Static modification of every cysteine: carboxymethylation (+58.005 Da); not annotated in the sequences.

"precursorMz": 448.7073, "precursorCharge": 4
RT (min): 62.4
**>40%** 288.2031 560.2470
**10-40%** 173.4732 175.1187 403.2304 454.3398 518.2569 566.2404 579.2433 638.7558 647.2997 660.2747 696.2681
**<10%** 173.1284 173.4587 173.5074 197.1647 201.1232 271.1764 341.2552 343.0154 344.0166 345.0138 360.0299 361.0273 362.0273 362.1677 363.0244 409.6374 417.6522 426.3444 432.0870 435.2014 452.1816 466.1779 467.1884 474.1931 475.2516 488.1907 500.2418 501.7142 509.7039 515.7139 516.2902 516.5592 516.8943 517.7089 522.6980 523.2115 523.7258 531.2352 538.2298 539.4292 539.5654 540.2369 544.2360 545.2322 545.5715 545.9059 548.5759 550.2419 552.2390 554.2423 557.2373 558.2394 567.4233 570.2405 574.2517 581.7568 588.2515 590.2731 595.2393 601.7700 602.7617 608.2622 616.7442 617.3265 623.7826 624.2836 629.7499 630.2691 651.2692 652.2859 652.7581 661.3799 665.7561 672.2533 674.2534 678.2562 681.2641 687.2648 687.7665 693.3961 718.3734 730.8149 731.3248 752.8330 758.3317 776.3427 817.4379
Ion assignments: no ion series assigned
Sequence: unknown
Measured neutral mass: 1790.800 Da

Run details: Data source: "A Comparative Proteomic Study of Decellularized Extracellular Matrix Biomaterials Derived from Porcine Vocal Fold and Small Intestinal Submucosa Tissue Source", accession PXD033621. Species of origin: Sus scrofa. The sample: material: vocal fold; treatment: native (not decellularized). Protease for the digest: trypsin. The instrument in this experiment was Orbitrap Fusion.